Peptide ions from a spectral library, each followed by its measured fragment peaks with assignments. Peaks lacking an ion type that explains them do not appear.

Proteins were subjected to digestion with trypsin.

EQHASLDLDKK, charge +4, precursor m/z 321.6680
129.102 8 y1-H2O
173.126 6 internal SL-CO
201.121 13 internal SL
229.115 9 internal LD
252.160 22 y4²⁺
275.205 28 y2
309.673 9 y5²⁺
317.167 100 p-H2O⁴⁺
366.218 7 y6²⁺
372.222 8 y3-H2O
377.152 14 b3-H2O
390.233 36 y3
409.738 6 y7²⁺
448.194 11 b4-H2O
503.315 15 y4
535.223 25 b5-H2O
618.346 32 y5
Estimated confidence: high, 99%

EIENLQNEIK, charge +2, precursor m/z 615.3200
130.088 11 y1-NH3
147.114 15 y1
215.141 100 a2
225.126 23 b2-H2O
243.136 9 b2
260.198 18 y2
339.167 20 internal IEN-H2O
354.139 9 internal QNE-H2O
356.193 12 internal NLQ
357.177 17 internal IEN
371.227 15 y3-H2O
372.153 19 internal QNE
485.237 9 internal ENLQ
503.283 29 y4
631.339 20 y5
858.461 13 y7
987.510 17 y8
Estimated confidence: high, 99%